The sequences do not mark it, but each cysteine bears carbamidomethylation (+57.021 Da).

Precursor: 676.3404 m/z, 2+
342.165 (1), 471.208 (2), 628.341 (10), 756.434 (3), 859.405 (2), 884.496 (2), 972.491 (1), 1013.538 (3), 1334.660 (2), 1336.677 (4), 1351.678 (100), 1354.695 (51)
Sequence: SFQESLGQGSRR (prob. 60%)
Precursor neutral mass: 1350.666 Da
Peak assignments:
ion	m/z
y9-NH3	972.491
b8-H2O	859.405
prec	1351.678

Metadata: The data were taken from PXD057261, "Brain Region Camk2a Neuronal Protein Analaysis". Sample origin: Mus musculus. Recorded for this sample: extract: BONCAT-labelled protein enrichment (DBCO beads). Cleavage enzyme: trypsin. Measured on timsTOF Pro.